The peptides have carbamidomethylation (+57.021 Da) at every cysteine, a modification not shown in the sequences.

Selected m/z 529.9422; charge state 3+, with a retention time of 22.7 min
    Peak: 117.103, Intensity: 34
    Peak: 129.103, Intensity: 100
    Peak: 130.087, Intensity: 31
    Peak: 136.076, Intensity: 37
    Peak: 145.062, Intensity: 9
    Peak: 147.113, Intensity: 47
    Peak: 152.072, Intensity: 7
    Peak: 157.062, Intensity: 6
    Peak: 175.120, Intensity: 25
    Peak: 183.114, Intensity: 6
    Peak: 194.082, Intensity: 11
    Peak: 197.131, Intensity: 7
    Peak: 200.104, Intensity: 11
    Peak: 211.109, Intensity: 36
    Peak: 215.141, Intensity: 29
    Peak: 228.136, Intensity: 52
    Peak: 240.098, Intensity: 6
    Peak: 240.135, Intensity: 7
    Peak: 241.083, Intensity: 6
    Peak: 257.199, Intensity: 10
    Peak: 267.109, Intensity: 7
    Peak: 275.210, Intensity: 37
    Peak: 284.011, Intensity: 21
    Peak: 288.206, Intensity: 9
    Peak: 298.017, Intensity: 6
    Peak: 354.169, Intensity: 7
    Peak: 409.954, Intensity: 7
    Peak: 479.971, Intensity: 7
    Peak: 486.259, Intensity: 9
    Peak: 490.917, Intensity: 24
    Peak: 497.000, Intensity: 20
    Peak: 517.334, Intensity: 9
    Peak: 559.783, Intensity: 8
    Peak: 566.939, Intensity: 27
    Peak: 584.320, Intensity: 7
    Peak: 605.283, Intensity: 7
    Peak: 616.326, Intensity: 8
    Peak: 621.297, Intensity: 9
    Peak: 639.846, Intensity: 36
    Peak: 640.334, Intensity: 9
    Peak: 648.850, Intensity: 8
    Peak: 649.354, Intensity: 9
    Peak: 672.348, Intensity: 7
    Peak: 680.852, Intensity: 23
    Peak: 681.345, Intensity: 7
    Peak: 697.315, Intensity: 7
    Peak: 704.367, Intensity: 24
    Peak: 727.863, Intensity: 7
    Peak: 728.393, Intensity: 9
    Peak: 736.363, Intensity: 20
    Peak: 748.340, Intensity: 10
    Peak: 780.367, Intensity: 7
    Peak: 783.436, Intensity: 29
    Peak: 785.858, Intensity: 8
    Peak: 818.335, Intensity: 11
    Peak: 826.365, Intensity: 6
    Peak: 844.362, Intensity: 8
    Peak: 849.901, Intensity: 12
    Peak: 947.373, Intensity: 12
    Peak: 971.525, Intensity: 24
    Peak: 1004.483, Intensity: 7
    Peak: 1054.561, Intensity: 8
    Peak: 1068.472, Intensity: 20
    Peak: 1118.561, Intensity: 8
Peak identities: 147.113 -> y1 +K, 275.210 -> y2 +K, 517.334 -> y4 +LE, 783.436 -> y6 +HE, 971.525 -> y8 +ST, 486.259 -> y8++, 1118.561 -> y9 +M(ox), 559.783 -> y9++, 616.326 -> y10++ +L, 680.852 -> y11++ +E, 228.136 -> b2 +VQ, 129.103 -> y1-H2O, 130.087 -> y1-NH3, 257.199 -> y2-H2O, 1054.561 -> y9-CH4SO, 648.850 -> y11-CH4SO++, 736.363 -> y12-NH3++, 211.109 -> b2-NH3, 640.334 -> b6-CH4SO, 649.354 -> y11-CH4SO++ M+1
Ranking:
#1 VQELM(ox)STHELEKK	99%
Monoisotopic mass: 1586.7974 Da
Mass error: +4.6 ppm
Intensity explained: 46%
Backbone bonds with an ion: 8 of 12
Source protein: Microtubule-associated tumor suppressor candidate 2 (MTUS2, Q5JR59)
Organism: Homo sapiens

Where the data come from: Derived from Homo sapiens. The protease here was trypsin. The peptide ions were fragmented by HCD.